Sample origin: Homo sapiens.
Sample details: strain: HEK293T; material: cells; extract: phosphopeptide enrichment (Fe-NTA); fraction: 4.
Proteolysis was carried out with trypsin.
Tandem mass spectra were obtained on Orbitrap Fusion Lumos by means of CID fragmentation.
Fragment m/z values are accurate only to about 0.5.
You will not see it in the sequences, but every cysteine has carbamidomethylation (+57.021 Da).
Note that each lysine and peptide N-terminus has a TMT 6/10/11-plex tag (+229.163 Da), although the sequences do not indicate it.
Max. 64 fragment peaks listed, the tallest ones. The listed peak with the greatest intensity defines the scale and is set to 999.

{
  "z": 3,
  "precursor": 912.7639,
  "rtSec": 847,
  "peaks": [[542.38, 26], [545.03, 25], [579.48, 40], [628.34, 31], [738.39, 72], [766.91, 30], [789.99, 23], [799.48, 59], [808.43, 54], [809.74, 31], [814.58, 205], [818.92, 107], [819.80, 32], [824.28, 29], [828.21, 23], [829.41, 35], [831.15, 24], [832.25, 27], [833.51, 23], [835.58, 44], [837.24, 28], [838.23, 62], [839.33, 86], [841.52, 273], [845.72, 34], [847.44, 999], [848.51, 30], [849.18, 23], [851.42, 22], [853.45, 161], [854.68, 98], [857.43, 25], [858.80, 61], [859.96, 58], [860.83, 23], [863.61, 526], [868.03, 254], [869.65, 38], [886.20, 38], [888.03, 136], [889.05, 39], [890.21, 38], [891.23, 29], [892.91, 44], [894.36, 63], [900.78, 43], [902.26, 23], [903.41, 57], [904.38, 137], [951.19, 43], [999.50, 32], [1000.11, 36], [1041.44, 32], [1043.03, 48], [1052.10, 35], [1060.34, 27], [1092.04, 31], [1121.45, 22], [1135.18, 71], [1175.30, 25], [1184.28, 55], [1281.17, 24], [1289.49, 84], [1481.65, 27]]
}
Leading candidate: SPQPVPS[+79.9663]PRPQSQPPHSS[+79.9663]PSPR (50%); or SPQPVPS[+79.9663]PRPQSQPPHSSPS[+79.9663]PR (30%); or SPQPVPS[+79.9663]PRPQSQPPHS[+79.9663]SPSPR (10%)
The doubt is over which residue is modified.
Taxon: Homo sapiens
Matched peaks for the leading candidate: y7 (847.44) | y9 (1041.44) | y13 (1481.65) | y15^2 (868.03) | y17^2 (1000.11) | b3 (542.38) | b5 (738.39) | b6 (835.58) | y7-H2O (829.41) | y15-H3PO4^2 (818.92) | b7-H3PO4 (904.38) | b13-H3PO4^2 (799.48) | b13-H2O^2 (839.33) | b14-H2O^2 (888.03) | b18-H3PO4^2 (1092.04) | b20-H3PO4^2 (1184.28)